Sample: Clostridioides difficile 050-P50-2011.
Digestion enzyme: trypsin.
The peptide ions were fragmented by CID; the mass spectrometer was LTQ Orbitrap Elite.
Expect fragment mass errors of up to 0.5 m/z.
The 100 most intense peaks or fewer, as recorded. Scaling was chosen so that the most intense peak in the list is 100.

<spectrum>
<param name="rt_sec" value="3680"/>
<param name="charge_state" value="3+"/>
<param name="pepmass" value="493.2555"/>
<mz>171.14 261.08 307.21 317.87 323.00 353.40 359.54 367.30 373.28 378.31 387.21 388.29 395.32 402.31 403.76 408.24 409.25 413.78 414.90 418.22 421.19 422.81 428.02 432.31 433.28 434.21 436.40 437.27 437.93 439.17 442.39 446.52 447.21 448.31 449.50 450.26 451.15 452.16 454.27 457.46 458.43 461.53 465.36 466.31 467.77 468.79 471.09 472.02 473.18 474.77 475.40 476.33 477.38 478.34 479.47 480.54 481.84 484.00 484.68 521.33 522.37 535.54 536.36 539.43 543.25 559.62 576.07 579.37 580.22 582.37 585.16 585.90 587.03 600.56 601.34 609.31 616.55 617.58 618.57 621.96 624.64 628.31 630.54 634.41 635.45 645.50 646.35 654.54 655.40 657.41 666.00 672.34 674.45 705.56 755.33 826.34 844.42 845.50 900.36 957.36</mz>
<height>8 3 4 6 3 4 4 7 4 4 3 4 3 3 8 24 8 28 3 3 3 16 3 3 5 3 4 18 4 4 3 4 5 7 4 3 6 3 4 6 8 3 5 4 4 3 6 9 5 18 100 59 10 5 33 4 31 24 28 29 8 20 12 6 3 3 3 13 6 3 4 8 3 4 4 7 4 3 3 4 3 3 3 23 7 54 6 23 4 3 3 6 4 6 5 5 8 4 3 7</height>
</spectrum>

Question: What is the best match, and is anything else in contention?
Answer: AVDDAEATALIFNK (firm, 99%)

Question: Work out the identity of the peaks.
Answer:
y3	408.24
y4	521.33
y5	634.41
y12 2+	654.54
b2	171.14
b6	601.34
b7	672.34
b9	844.42
b9 2+	422.81
b10 2+	479.47
y12-H2O 2+	645.50
b9-H2O 2+	413.78
y3 isotope	409.25
y4 isotope	522.37
y5 isotope	635.45
b9 isotope	845.50

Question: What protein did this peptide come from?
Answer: DNA polymerase III PolC-type (polC, A0A9P3WRU0), residues 562 to 575 (not unique: other genes encoding it, 2).